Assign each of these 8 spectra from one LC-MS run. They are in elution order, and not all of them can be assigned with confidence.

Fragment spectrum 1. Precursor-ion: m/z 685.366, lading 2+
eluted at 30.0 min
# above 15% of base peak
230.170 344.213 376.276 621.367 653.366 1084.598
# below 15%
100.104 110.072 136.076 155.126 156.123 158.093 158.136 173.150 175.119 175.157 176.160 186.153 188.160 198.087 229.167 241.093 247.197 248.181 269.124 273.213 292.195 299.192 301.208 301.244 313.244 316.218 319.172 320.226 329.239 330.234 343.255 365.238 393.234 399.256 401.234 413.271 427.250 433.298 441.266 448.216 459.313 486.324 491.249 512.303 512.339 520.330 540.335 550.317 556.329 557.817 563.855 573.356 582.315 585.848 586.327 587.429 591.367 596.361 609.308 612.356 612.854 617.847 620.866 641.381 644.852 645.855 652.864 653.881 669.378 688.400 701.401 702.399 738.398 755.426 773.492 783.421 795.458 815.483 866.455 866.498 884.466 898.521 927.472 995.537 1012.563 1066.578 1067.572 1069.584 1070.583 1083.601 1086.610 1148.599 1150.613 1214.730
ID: [TMT6plex]-NM[Oxidation]LENM[Oxidation]K[TMT6plex]
Confidence in the match: 85%
Cleavages seen: 3 of 6
Measured neutral mass: 1368.717 Da
Stretches of unproven order: L3-M6
Labelled peaks:
- 230.170: cleaved tag
- 344.213: b1
- 653.366: p-CH4SO 2+
- 376.276: y1
- 669.378: b4-CH4SO
- 427.250: b2-CH4SO
- 316.218: a1
- 573.356: y3-CH4SO
- 459.313: y2-CH4SO
- 586.327: b3-H2O
- 540.335: b3-CH4SO
- 783.421: b5-CH4SO
- 702.399: y4-CH4SO
- 815.483: y5-CH4SO
- 491.249: b2

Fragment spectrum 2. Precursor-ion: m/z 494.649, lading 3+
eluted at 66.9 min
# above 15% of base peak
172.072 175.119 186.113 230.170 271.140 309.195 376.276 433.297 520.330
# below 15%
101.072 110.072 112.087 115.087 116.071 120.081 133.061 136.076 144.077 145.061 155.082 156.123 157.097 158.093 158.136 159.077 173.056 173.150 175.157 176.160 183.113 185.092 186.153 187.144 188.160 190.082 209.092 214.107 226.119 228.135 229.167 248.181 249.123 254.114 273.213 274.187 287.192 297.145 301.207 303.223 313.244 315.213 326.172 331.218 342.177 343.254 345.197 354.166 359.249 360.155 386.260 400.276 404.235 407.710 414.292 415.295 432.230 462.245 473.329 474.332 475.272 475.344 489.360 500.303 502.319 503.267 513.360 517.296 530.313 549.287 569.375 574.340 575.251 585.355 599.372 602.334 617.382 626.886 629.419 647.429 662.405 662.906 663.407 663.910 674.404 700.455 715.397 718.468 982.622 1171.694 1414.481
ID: [TMT6plex]-DSAVFK[TMT6plex]K[TMT6plex]
Confidence in the match: 90%
Cleavages seen: 5 of 6
Measured neutral mass: 1480.925 Da
Stretches of unproven order: F5-K6
Labelled peaks:
- 230.170: cleaved tag
- 376.276: y1
- 345.197: b1
- 120.081: Imm-F
- 602.334: b4
- 503.267: b3
- 432.230: b2
- 569.375: y6 2+
- 475.272: a3
- 574.340: a4
- 404.235: a2
- 359.249: y1-NH3

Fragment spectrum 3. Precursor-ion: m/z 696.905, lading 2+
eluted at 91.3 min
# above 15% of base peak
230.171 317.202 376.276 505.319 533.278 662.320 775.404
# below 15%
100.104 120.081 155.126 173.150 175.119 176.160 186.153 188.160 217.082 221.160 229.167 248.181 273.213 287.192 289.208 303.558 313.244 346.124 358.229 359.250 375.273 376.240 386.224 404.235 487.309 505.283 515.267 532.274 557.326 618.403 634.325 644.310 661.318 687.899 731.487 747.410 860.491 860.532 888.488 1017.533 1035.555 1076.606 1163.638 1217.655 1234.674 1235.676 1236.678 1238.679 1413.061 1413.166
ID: [TMT6plex]-SSEELLEK[TMT6plex]
Confidence in the match: 99%
Cleavages seen: 7 of 7
Measured neutral mass: 1391.795 Da
Stretches of unproven order: none
Labelled peaks:
- 230.171: cleaved tag
- 662.320: b4
- 376.276: y1
- 775.404: b5
- 505.319: y2
- 533.278: b3
- 317.202: b1
- 618.403: y3
- 888.488: b6
- 1017.533: b7
- 289.208: a1
- 634.325: a4
- 731.487: y4
- 505.283: a3
- 404.235: b2
- 376.240: a2
- 747.410: a5
- 687.899: p-H2O 2+
- 487.309: y2-H2O
- 1076.606: y7
- 386.224: b2-H2O
- 860.532: y5
- 217.082: internal SE
- 644.310: b4-H2O
- 346.124: internal SEE
- 359.250: y1-NH3
- 860.491: a6
- 515.267: b3-H2O

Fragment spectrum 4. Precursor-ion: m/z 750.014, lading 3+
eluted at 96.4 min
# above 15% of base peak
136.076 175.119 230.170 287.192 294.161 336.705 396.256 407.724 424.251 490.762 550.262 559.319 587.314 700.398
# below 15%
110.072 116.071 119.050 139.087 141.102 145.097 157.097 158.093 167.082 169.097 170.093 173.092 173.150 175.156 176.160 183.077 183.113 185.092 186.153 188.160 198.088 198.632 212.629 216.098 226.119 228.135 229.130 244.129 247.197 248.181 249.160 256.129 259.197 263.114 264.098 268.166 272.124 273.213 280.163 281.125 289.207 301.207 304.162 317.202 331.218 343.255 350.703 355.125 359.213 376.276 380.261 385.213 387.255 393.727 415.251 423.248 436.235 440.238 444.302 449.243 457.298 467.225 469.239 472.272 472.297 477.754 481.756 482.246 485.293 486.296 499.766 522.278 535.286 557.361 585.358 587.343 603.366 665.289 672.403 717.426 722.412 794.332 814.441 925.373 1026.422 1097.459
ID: [TMT6plex]-GHYLNTTAATM[Oxidation]EDMYER
Confidence in the match: 55%
Competing matches: [TMT6plex]-GHYLNTTAATMEDM[Oxidation]YER, 40%
Too few site-determining ions to place the modification firmly.
Measured neutral mass: 2247.020 Da
Labelled peaks (best match):
- 424.251: b2
- 136.076: Imm-Y
- 230.170: cleaved tag
- 587.314: b3
- 294.161: b3 2+
- 407.724: b5 2+
- 396.256: a2
- 287.192: b1
- 175.119: y1
- 559.319: a3
- 700.398: b4
- 350.703: b4 2+
- 449.243: b6-H2O 2+
- 212.629: b2 2+
- 198.088: internal NT-H2O
- 110.072: Imm-H
- 499.766: b7-H2O 2+
- 1026.422: y8-CH4SO
- 925.373: y7-CH4SO
- 814.441: b5
- 173.092: internal TA
- 216.098: internal NT
- 672.403: a4
- 244.129: internal TAA
- 259.197: a1
- 145.097: internal TA-CO
- 228.135: internal LN
- 467.225: y3
- 226.119: internal TAA-H2O
- 158.093: y1-NH3
- 535.286: b8-H2O 2+
- 1097.459: y9-CH4SO
- 304.162: y2

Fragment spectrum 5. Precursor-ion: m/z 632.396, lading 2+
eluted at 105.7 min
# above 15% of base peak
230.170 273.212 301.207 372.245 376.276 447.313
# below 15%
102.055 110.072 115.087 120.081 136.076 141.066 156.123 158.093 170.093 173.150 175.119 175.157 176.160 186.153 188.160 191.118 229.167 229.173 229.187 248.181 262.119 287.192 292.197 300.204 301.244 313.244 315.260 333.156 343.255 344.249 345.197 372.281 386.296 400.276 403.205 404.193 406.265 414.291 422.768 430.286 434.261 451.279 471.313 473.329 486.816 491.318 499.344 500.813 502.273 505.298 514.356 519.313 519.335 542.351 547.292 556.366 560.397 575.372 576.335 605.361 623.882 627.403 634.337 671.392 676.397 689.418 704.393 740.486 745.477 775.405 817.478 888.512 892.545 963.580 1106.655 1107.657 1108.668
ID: [TMT6plex]-AAFNAIAK[TMT6plex]
Confidence in the match: 98%
Cleavages seen: 6 of 7
Measured neutral mass: 1262.777 Da
Stretches of unproven order: N4-A5
Labelled peaks:
- 230.170: cleaved tag
- 301.207: b1
- 376.276: y1
- 273.212: a1
- 372.245: b2
- 447.313: y2
- 704.393: b5
- 344.249: a2
- 560.397: y3
- 519.313: b3
- 120.081: Imm-F
- 817.478: b6
- 491.318: a3
- 333.156: internal AFN
- 676.397: a5
- 404.193: internal AFNA
- 892.545: y6
- 888.512: b7
- 745.477: y5
- 963.580: y7
- 623.882: p-NH3 2+
- 430.286: y2-NH3

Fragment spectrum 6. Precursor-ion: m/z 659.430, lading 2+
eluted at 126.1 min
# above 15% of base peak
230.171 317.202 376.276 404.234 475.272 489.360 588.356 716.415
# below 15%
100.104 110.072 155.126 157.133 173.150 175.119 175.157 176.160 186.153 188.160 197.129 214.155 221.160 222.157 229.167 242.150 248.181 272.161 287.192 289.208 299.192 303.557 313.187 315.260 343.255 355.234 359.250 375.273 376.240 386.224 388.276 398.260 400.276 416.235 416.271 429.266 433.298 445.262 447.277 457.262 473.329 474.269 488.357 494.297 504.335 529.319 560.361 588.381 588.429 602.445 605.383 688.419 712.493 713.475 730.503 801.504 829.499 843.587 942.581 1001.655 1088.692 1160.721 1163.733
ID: [TMT6plex]-SSAIQILK[TMT6plex]
Confidence in the match: 99%
Cleavages seen: 7 of 7
Measured neutral mass: 1316.845 Da
Stretches of unproven order: none
Labelled peaks:
- 230.171: cleaved tag
- 376.276: y1
- 475.272: b3
- 489.360: y2
- 716.415: b5
- 588.356: b4
- 317.202: b1
- 404.234: b2
- 447.277: a3
- 602.445: y3
- 289.208: a1
- 829.499: b6
- 376.240: a2
- 730.503: y4
- 560.361: a4
- 242.150: internal IQ
- 713.475: y4-NH3
- 457.262: b3-H2O
- 942.581: b7
- 688.419: a5
- 386.224: b2-H2O
- 712.493: y4-H2O
- 359.250: y1-NH3
- 843.587: y5
- 355.234: internal IQI
- 1001.655: y7
- 801.504: a6
- 214.155: internal IQ-CO
- 272.161: internal SAI
- 313.187: internal AIQ

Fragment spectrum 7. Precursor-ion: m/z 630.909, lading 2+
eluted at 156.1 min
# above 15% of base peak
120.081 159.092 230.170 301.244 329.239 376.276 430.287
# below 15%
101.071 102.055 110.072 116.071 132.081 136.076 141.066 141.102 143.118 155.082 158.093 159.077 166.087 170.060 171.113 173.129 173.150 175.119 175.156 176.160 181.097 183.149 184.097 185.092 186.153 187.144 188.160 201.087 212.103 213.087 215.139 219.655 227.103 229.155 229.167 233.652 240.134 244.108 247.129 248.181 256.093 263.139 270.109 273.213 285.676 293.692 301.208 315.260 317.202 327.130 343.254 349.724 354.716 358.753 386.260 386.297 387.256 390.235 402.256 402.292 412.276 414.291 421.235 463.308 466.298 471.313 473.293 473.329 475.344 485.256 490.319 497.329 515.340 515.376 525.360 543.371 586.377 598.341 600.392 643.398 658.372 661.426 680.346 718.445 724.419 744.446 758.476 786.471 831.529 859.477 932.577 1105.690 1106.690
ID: [TMT6plex]-VTIGWVK[TMT6plex]
Confidence in the match: 99%
Cleavages seen: 6 of 6
Measured neutral mass: 1259.803 Da
Stretches of unproven order: none
Labelled peaks:
- 230.170: cleaved tag
- 376.276: y1
- 329.239: b1
- 301.244: a1
- 430.287: b2
- 159.092: Imm-W
- 600.392: b4
- 475.344: y2
- 718.445: y4
- 412.276: b2-H2O
- 932.577: y6
- 543.371: b3
- 661.426: y3
- 786.471: b5
- 758.476: a5
- 525.360: b3-H2O
- 831.529: y5
- 402.292: a2
- 515.376: a3

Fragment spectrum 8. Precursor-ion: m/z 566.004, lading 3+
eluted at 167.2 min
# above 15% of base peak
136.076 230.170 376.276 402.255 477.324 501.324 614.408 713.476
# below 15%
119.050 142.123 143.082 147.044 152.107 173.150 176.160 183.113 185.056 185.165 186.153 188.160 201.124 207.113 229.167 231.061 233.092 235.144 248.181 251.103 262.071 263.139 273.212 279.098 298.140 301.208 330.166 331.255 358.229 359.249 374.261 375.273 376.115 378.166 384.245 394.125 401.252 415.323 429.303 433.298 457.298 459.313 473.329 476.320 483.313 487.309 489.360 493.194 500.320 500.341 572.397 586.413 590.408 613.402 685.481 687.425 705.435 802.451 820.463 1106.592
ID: [TMT6plex]-ATVIVYDDLTK[TMT6plex]
Confidence in the match: 99%
Cleavages seen: 10 of 10
Measured neutral mass: 1694.990 Da
Stretches of unproven order: none
Labelled peaks:
- 136.076: Imm-Y
- 614.408: b4
- 477.324: y2
- 501.324: b3
- 376.276: y1
- 230.170: cleaved tag
- 402.255: b2
- 713.476: b5
- 279.098: internal YD
- 473.329: a3
- 394.125: internal YDD
- 590.408: y3
- 301.208: b1
- 235.144: internal VY-CO
- 483.313: b3-H2O
- 201.124: internal TV
- 705.435: y4
- 251.103: internal YD-CO
- 586.413: a4
- 572.397: y3-H2O
- 384.245: b2-H2O
- 263.139: internal VY
- 459.313: y2-H2O
- 374.261: a2
- 273.212: a1
- 820.463: y5
- 687.425: y4-H2O
- 359.249: y1-NH3
- 231.061: internal DD
- 378.166: internal VYD
- 1106.592: b8
- 802.451: y5-H2O
- 685.481: a5
- 183.113: internal TV-H2O
- 493.194: internal VYDD
- 330.166: internal DLT

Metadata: The material is from Emiliania huxleyi. Digestion protease: trypsin. The measurements used Q Exactive HF as the mass spectrometer and HCD for fragmentation.